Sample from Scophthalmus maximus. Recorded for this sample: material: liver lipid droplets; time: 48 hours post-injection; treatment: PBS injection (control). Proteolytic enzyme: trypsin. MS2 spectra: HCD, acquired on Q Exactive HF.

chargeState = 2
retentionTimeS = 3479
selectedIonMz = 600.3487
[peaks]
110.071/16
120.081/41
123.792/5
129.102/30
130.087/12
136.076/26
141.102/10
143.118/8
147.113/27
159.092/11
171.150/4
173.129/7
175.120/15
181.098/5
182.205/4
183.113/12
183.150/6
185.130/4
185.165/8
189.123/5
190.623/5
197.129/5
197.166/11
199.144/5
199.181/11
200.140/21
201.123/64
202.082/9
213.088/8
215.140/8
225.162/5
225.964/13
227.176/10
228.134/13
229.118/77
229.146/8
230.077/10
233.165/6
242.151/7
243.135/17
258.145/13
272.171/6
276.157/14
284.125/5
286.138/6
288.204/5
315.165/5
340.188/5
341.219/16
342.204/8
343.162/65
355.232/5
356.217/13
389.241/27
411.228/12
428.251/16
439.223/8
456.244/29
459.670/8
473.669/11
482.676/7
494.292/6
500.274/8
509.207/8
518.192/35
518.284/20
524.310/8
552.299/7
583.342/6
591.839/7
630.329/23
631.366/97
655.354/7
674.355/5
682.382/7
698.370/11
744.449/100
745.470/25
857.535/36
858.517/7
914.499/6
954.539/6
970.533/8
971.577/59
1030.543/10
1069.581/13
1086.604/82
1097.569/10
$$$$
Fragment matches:
- y1, 147.113
- y2, 276.157
- y3, 389.241
- y4, 518.284
- y5, 631.366
- y6, 744.449
- y7, 857.535
- y8, 971.577
- y9, 1086.604
- b2, 229.118
- b3, 343.162
- b4, 456.244
- y1-H2O, 129.102
- y1-NH3, 130.087
- y2-H2O, 258.145
- y4-H2O, 500.274
- y9-NH3, 1069.581
- b4-NH3, 439.223
- b5-NH3, 552.299
- a2, 201.123
- a3, 315.165
- a4, 428.251
- precursor-NH3++, 591.839
- internal LI-CO, 199.181
- internal NL-CO, 200.140
- internal DN-CO, 202.082
- internal LE-CO, 215.140
- internal LI, 227.176
- internal NL, 228.134
- internal DN, 230.077
- internal LE, 243.135
- internal NLI, 341.219
- internal ILE, 356.217
Top candidate: IDNLILELEK, firm, 99%
Chemical formula: C54H94N12O18; Calculated monoisotopic mass: 1198.6809 Da; Error: +1.6 ppm; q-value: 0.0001; Order taken from the database: none